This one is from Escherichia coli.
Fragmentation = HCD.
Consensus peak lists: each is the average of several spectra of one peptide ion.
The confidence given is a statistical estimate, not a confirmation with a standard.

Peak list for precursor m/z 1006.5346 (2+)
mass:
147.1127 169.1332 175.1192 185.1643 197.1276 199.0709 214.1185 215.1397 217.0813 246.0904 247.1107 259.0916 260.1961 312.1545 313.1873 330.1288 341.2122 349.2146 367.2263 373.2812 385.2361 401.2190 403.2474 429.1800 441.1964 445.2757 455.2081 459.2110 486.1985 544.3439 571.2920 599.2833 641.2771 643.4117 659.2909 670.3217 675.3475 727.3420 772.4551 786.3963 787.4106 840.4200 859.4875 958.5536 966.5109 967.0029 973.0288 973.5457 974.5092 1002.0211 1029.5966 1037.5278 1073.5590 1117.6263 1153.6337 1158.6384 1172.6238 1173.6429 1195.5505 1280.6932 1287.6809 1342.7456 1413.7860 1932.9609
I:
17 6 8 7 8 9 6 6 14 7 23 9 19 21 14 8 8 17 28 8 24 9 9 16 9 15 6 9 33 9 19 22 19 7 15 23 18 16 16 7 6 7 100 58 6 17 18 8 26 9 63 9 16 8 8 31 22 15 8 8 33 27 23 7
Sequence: Q(-17.03)VAM(+15.99)GLAGLVVIEDDEILK - 0.99
PTMs: cyclisation to pyroglutamate on Q1 and oxidation on M4
Calculated monoisotopic mass: 2011.0547 Da
Matched intensity: 30%
Backbone bonds with an ion: 12 of 18
Source protein: Multicopper oxidase CueO (cueO, P36649)
Protein's organism: Escherichia coli
Residues the ladder does not order: Q1-M4, I12-E13, D14-E16
Fragment annotation:
486.1985 → b(5)
1342.7456 → y(12)
974.5092 → y(8)
670.3217 → b(7)
1413.7860 → y(13)
1172.6238 → y(10)
599.2833 → b(6)
571.2920 → a(6)
260.1961 → y(2)
147.1127 → y(1)
727.3420 → b(8)
429.1800 → b(4)
1073.5590 → y(9)
1173.6429 → y(10) 13C
341.2122 → int AGLV
373.2812 → y(3)
1280.6932 → b(13)
840.4200 → b(9)